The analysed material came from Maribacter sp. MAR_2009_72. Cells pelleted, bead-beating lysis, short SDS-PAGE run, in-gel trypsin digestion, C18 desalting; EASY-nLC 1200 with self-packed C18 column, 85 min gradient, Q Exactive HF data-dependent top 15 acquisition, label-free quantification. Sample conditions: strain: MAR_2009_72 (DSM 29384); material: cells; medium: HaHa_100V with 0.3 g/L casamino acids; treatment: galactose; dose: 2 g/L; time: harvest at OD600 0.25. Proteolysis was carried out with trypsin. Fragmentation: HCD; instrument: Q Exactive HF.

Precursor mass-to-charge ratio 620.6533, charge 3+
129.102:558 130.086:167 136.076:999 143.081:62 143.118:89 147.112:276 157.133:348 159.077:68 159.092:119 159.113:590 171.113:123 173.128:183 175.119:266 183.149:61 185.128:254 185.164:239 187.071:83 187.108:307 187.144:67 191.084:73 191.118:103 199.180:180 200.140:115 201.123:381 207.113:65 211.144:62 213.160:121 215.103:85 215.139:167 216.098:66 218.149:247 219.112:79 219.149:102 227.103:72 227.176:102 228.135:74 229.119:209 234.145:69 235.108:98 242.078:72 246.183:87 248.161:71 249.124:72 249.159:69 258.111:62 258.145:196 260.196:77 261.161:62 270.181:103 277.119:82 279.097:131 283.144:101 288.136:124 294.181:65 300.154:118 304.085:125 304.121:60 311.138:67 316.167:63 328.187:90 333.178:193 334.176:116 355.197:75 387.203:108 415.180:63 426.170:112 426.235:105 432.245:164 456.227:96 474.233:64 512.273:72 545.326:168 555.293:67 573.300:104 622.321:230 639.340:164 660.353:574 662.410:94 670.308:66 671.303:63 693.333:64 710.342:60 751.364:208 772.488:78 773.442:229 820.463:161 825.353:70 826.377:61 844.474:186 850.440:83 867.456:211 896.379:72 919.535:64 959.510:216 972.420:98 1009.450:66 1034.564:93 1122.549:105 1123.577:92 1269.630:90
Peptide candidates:
* SVAFSVFYDAIDIVDAK 0.99
Formula: C87H130N18O27
Monoisotopic mass: 1858.9353 Da
Intensity explained: 46%
Bond coverage: 13 of 16
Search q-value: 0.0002
Protein: Small ribosomal subunit protein uS7 (rpsG, A0ABU7INR9)
Location: 36-52
Measured neutral mass: 1858.938 Da
Order not fixed by the main ion series: S1-V2, F4-V6
Fragment matches:
y1-H2O: 129.102
y1-NH3: 130.086
immonium Y: 136.076
y1: 147.112
a2: 159.113
b2: 187.108
y2-H2O: 200.140
y2-NH3: 201.123
y2: 218.149
b3: 258.145
internal DAI: 300.154
internal FSV-H2O: 316.167
internal DIV: 328.187
y3: 333.178
internal FSV: 334.176
b4-H2O: 387.203
internal DAID: 415.180
y4: 432.245
b5-H2O: 474.233
y5: 545.326
b6-H2O: 573.300
y6: 660.353
y7: 773.442
y8: 844.474
y9: 959.510
y10: 1122.549
y11: 1269.630